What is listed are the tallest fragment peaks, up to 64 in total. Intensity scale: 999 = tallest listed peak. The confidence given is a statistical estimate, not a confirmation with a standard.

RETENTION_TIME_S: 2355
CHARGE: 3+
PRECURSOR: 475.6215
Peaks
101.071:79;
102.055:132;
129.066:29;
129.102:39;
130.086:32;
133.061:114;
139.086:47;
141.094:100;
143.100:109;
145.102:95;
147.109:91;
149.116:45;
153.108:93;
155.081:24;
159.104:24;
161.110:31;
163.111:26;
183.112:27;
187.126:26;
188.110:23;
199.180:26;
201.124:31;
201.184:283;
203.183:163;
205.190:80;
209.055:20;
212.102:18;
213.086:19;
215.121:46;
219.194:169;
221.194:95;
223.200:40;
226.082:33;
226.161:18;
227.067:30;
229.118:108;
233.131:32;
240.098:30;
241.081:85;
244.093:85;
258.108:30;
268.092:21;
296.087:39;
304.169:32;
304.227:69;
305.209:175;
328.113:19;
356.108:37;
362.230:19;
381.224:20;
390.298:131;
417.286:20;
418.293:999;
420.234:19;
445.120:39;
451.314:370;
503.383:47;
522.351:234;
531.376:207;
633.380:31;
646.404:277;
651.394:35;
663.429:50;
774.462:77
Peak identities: {"y1 +K[+304.2054]": 451.314, "y1 2+": 226.161, "y2 +A": 522.351, "y3 +E": 651.394, "b1 +[+304.2054]-L": 418.293, "b2 +L": 531.376, "b3 +D": 646.404, "b4 +Q": 774.462, "y3-H2O": 633.380, "y4-H2O 2+": 381.224, "a1": 390.298, "a2": 503.383, "int. LD-CO": 201.124, "int. LD": 229.118, "int. QE-H2O": 240.098, "int. DQ": 244.093, "int. QE": 258.108, "immonium Q": 101.071, "immonium E": 102.055, "whole tag": 305.209}
Hits: {"[+304.2054]-LLDQEAK[+304.2054]": "99%"}
Theoretical neutral mass: 1423.8496 Da
Share of listed intensity explained: 56%
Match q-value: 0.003
Order not fixed by the main ion series: none

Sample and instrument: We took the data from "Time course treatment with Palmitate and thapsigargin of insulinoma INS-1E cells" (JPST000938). The origin of the sample is Rattus rattus. Sample details: material: INS-1E insulinoma cells; strain: INS-1E. Digested with trypsin. Measured on LTQ Orbitrap Velos (HCD).